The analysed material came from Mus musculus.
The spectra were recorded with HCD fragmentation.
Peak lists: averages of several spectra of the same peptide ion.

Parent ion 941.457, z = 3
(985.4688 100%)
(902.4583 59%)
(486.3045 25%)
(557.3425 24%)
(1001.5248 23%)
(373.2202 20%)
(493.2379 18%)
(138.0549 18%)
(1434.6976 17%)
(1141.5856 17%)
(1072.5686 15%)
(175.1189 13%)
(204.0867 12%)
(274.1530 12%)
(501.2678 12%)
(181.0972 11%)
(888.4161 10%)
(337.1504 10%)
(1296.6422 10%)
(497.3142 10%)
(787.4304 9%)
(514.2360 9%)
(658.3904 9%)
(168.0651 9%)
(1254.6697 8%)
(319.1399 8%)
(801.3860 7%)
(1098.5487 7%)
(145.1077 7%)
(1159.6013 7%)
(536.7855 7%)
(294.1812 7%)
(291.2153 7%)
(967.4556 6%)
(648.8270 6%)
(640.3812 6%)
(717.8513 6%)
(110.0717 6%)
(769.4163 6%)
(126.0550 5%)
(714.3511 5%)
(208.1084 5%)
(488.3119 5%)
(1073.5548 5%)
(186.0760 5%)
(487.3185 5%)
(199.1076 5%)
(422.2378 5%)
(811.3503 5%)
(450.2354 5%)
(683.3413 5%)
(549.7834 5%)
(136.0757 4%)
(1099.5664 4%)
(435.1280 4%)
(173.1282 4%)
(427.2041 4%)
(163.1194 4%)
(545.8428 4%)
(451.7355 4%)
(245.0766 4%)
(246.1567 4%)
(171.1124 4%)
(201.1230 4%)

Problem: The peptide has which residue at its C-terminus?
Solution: R, arginine.

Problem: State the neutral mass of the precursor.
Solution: 2821.349 Da, found by subtracting 1.00728 from the m/z and multiplying the difference by 3.

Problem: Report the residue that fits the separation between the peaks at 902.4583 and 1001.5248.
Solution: The residue matching the gap of 99.0665 is valine (V), residue mass 99.0684.

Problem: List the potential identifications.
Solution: (itraq4)-EVIATEDVASLSS(ph)PTLPSSSLSHDR
P(correct): 95%

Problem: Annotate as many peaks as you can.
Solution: 175.12 y1+ +R | 427.20 y3+ +HD | 514.24 y4+ +S | 714.35 y6+ +SL | 801.39 y7+ +S | 888.42 y8+ +S | 985.47 y9+ +P | 493.24 y9++ | 1098.55 y10+ +L | 549.78 y10++ | 1296.64 y12+ +PT | 648.83 y12++ | 274.15 b1+ +(itraq4)-E | 373.22 b2+ +V | 486.30 b3+ +I | 557.34 b4+ +A | 658.39 b5+ +T | 787.43 b6+ +E | 902.46 b7+ +D | 1001.52 b8+ +V | 1072.57 b9+ +A | 1159.60 b10+ +S | 967.46 y9-H2O+ | 683.34 y13-H3PO4++ | 640.38 b5-H2O+ | 769.42 b6-H2O+ | 1141.59 b10-H2O+ | 1254.67 b11-H2O+ | 246.16 a1+ | 171.11 int VA | 173.13 int SL-CO | 181.10 int PT-H2O | 199.11 int PT | 201.12 int SL | 245.08 int ED | 110.07 imm H | 145.11 cleaved tag | 1073.55 b9+ isotope | 1099.57 y10+ isotope